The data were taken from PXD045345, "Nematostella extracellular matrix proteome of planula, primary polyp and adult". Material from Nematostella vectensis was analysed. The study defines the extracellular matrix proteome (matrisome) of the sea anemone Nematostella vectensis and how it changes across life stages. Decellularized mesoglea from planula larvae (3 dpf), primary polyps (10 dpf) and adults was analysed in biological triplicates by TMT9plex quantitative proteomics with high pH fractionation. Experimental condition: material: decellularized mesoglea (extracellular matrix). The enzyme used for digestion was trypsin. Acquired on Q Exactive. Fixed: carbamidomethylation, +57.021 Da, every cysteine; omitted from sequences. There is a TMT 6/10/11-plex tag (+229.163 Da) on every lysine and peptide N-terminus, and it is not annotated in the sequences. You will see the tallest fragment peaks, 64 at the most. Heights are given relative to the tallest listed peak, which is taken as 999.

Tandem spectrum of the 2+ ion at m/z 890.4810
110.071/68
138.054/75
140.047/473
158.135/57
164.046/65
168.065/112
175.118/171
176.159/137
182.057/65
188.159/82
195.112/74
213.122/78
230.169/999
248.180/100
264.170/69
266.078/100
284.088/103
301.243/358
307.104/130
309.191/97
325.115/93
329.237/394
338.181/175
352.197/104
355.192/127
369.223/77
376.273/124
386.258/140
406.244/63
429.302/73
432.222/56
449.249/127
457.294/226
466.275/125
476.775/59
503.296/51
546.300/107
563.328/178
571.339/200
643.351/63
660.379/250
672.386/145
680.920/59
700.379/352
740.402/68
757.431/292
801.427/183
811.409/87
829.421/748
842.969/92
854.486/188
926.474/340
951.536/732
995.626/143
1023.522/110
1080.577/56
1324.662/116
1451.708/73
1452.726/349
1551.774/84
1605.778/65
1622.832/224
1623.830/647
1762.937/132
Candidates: {"VGANEEPPPPPPPPR": "very strong, 99%"}
Mods: only the fixed ones; Precursor mass error: -2.5 ppm; Intensity explained: 61%; Cleavages seen: 13 of 14; Protein match: Tyrosine-protein phosphatase non-receptor type 9 (NEMVEDRAFT_v1g162155, A7RS70); Protein positions: 258-272; Taxon: Nematostella vectensis
Peak labels:
* 230.169 = whole tag
* 829.421 = b6
* 951.536 = y9
* 329.237 = b1
* 301.243 = a1
* 700.379 = b5
* 926.474 = b7
* 757.431 = y7
* 660.379 = y6
* 457.294 = b3
* 571.339 = b4
* 854.486 = y8
* 801.427 = a6
* 563.328 = y5
* 175.118 = y1
* 672.386 = a5
* 386.258 = b2
* 449.249 = y4-NH3
* 466.275 = y4
* 1023.522 = b8
* 546.300 = y5-NH3
* 352.197 = y3-NH3
* 811.409 = b6-H2O
* 369.223 = y3
* 195.112 = int(PP)
* 1451.708 = y14
* 429.302 = a3
* 740.402 = y7-NH3
* 643.351 = y6-NH3
* 1080.577 = y10